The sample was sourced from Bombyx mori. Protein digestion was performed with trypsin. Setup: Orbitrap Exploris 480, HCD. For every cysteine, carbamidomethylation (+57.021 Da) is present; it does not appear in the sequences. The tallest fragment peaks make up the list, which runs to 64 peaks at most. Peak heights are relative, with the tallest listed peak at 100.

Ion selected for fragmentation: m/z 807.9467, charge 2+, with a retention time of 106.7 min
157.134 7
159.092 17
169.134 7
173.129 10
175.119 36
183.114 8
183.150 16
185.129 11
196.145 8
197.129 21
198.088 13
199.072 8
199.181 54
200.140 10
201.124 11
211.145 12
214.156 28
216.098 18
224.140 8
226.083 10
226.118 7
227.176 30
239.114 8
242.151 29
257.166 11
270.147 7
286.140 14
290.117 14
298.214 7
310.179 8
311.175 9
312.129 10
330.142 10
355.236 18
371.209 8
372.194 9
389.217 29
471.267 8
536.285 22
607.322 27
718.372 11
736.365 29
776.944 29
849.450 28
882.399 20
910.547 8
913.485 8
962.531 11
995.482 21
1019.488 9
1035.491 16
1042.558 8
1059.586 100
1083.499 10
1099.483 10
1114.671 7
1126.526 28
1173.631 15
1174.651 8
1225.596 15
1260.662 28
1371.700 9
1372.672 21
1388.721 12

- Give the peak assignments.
  389.217  y4
536.285  y5
607.322  y6
736.365  y7
849.450  y8
962.531  y9
1059.586  y10
1173.631  y11
1260.662  y12
1388.721  y13
227.176  b2
355.236  b3
200.140  y2-H2O
201.124  y2-NH3
1042.558  y10-NH3
1371.700  y13-NH3
199.181  a2
183.150  int PL-CO
198.088  int QS-H2O
211.145  int PL
214.156  int LQ-CO
216.098  int QS
242.151  int LQ
312.129  int QSN-H2O
330.142  int QSN

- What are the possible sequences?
  LLQSNPLLEAFGNAK
Match confidence: 99%